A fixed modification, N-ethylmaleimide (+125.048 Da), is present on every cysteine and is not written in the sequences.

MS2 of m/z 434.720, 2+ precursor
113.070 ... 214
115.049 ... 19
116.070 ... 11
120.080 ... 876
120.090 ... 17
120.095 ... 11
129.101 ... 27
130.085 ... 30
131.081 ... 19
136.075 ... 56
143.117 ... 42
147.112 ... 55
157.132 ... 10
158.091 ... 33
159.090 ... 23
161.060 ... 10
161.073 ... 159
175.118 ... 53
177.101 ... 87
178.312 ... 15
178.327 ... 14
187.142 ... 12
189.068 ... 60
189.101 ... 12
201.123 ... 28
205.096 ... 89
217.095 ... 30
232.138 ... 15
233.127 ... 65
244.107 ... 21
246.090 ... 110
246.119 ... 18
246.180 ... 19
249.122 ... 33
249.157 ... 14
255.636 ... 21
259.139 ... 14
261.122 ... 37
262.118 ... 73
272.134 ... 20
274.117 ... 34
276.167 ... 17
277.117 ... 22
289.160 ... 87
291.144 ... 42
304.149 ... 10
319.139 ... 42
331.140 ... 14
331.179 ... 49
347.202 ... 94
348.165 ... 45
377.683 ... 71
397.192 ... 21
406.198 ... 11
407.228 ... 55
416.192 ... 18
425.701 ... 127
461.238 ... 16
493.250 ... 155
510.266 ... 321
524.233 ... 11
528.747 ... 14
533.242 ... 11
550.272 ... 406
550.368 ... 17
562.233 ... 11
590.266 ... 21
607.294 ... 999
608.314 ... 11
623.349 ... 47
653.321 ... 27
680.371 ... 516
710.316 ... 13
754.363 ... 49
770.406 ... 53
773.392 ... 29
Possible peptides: {"GMGLYATR": 0.99}
PTMs: none
Elemental formula: C37H61N11O11S
Theoretical neutral mass: 867.4273 Da
Intensity explained: 25%
Cleavages seen: 6 of 7
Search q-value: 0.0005
Order taken from the database: G1-M2
Marked peaks:
136.08 immonium Y
158.09 y1-NH3+
161.07 a2+
175.12 y1+
189.07 b2+
246.09 b3+
255.64 y4++
259.14 y2-NH3+
276.17 y2+
347.20 y3+
510.27 y4+
623.35 y5+
680.37 y6+
Likely interfering peptide: GGFGGGFGGR, charge 2, m/z 434.71; its peaks: b2+ 115.05, y2+ 232.14, b3+ 262.12, y3+ 289.16, b4+ 319.14, y5+ 493.25, y6+ 550.27, y7+ 607.29, y8+ 754.36

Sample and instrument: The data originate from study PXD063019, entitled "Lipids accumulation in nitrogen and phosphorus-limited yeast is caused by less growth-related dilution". Species listed for the study: Yarrowia lipolytica and Rhodotorula toruloides. Protein cleavage by trypsin. For these spectra the fragmentation method was HCD.